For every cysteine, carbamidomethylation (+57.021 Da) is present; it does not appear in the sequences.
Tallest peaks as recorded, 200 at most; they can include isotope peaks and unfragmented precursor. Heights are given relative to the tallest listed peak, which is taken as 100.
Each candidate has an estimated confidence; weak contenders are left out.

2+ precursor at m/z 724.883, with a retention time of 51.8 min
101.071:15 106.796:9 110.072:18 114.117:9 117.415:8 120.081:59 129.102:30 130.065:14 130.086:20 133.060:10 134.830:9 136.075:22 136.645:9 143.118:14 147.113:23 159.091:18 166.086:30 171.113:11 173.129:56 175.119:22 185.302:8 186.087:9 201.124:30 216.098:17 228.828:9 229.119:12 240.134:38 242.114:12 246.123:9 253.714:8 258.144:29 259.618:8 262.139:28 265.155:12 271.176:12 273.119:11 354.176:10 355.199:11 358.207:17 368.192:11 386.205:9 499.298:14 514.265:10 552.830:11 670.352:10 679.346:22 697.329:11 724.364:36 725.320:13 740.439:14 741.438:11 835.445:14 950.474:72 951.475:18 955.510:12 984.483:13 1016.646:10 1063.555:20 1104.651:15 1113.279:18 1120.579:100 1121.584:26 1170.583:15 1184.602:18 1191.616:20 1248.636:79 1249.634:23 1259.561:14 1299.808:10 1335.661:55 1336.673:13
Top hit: ISGAGIDRPPYGVF, probability 99%
Modified residues: none; Monoisotopic mass: 1447.7460 Da; Matched intensity: 61%; Bond coverage: 10 of 13; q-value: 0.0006; Neutral mass: 1447.751 Da; Residues whose order the peaks leave open: P9-G12
Fragment ions: y1 166.086 | y2 265.155 | y6 679.346 | y7 835.445 | y8 950.474 | y9 1063.555 | y10 1120.579 | y11 1191.616 | y12 1248.636 | y13 1335.661 | b2 201.124 | b3 258.144 | b5 386.205 | b12 1184.602 | b3-18 240.134 | b5-18 368.192 | a2 173.129 | a5 358.207 | internal-GI-28 143.118 | internal-GI 171.113 | internal-GAG 186.087 | internal-SGA 216.098 | internal-ID 229.119 | internal-SGAG 273.119 | internal-PPYGV 514.265 | F immonium 120.081 | Y immonium 136.075 | y8 iso1 951.475 | y10 iso1 1121.584 | y12 iso1 1249.634 | y13 iso1 1336.673

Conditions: The enzyme used for digestion was trypsin. The spectra were recorded on Q Exactive HF-X.